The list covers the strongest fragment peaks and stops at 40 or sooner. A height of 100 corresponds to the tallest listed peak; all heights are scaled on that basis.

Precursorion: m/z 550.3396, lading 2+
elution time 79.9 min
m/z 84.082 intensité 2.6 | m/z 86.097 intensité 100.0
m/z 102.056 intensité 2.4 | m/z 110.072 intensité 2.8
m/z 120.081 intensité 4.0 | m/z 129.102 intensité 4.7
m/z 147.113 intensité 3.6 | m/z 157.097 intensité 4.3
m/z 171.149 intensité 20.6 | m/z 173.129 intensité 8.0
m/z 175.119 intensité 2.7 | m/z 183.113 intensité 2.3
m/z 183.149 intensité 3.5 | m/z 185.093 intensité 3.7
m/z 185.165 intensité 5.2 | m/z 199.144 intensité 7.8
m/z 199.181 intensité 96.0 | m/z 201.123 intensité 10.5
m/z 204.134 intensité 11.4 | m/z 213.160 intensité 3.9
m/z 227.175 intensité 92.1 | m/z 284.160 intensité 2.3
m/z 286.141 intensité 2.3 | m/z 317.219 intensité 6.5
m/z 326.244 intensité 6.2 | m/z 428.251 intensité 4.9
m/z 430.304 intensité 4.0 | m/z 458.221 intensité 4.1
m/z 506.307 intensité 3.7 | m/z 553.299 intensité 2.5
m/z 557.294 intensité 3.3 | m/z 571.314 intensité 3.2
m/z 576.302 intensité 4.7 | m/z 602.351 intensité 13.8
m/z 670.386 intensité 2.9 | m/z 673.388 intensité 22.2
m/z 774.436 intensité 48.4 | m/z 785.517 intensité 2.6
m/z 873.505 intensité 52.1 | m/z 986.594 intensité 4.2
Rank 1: LLVTAGDLIGK, very high
Mods: none
Molecular formula: C50H90N12O15
Precursor mass error: -0.2 ppm
Bonds covered: 9 of 10
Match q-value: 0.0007
Protein match: Pmp-5 (WBGene00091666, A0A454XJY7)
Organism: Pristionchus pacificus
Stretches of unproven order: G6-D7
Peak annotations: {"147.11": "y1 +K", "204.13": "y2 +G", "317.22": "y3 +I", "430.30": "y4 +L", "602.35": "y6 +GD", "673.39": "y7 +A", "774.44": "y8 +T", "873.51": "y9 +V", "986.59": "y10 +L", "227.18": "b2 +LL", "326.24": "b3 +V", "129.10": "y1-18", "428.25": "y9-18^2", "199.18": "a2", "173.13": "int. VT-28", "183.11": "int. VT-18", "185.17": "int. LV-28", "201.12": "int. VT", "213.16": "int. LV", "286.14": "int. GDL", "84.08": "imm K-17", "86.10": "imm L/I"}

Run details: Organisms in this study: Caenorhabditis briggsae and Pristionchus pacificus. Conditions of this sample: material: whole animals (gravid adults); genotype: wild type; treatment: IgG control (rabbit IgG); time: adult; extract: immunoprecipitation. Proteolysis: trypsin. Measured on Q Exactive Plus (HCD).